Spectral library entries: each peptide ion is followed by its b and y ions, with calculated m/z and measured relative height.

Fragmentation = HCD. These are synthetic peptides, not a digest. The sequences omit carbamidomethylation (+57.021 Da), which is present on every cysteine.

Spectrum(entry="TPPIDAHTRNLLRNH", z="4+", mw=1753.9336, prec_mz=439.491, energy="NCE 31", masses=[156.077,199.108,270.120,387.551,406.219,411.230,417.211,426.221,449.573,461.770,487.267,512.294,519.618,524.271,539.305,551.969,580.823,595.309,616.342,652.389,673.855,730.397,766.432,778.924], heights=[351,166,16,56,13,131,27,22,71,19,114,140,870,17,50,162,110,9,268,10,999,446,14,85], ann=["y1","b2","y2","y9^3+","b11^3+","y10^3+","b8^2+","y3","y11^3+","y7^2+","y12^3+","y8^2+","y13^3+","b5","y4","y14^3+","y9^2+","b6","y10^2+","y5","y11^2+","y12^2+","y6","y13^2+"])

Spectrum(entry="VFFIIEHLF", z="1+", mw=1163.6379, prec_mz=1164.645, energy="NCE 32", masses=[247.144,279.170,394.213,416.229,507.297,545.272,620.381,658.356,749.423,886.482,999.566], heights=[684,69,999,339,291,156,253,102,173,330,158], ann=["b2","y2","b3","y3","b4","y4","b5","y5","b6","b7","b8"])

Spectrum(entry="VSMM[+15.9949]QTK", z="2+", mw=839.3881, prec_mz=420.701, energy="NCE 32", masses=[147.113,318.148,523.254,694.290,741.327], heights=[999,312,415,300,145], ann=["y1","b3","y4","b6","y6"])